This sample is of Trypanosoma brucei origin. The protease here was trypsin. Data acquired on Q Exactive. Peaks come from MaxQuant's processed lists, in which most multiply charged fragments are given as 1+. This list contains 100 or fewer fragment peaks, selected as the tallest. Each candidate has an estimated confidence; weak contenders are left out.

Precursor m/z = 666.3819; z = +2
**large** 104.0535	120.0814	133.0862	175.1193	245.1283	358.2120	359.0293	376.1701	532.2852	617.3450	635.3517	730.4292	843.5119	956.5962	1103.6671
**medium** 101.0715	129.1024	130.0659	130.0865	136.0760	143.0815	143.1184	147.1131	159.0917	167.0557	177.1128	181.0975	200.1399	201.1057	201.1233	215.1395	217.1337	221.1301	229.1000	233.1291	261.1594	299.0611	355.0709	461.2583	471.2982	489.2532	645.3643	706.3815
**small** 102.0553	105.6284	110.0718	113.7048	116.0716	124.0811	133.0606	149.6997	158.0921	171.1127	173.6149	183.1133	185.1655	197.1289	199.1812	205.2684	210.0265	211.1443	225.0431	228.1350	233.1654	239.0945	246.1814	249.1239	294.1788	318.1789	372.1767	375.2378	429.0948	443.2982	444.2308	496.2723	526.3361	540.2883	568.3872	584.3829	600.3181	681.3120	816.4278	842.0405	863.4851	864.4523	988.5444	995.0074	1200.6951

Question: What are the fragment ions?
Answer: imm(M) 104.0535; imm(F) 120.0814; y1-NH3 158.0921; y1 175.1193; int. TL-H2O 197.1289; a2 201.1057; int. LP 211.1443; int. TL 215.1395; int. PF-CO 217.1337; b2 229.1000; int. FL-CO 233.1654; int. PF 245.1283; int. FL 261.1594; int. PFL 358.2120; b3 376.1701; a4 461.2583; int. PFLL 471.2982; b4 489.2532; int. PFLLL 584.3829; y5-NH3 600.3181; y5 617.3450; y6 730.4292; y7 843.5119; y8 956.5962; y9 1103.6671

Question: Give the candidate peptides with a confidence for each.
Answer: {"MPFLLLPMTLR": "high"}

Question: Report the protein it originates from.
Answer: Multidrug resistance protein A (Tb08.26N11.730, Q581W6), residues 525 to 535.

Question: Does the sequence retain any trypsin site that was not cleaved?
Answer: No, none.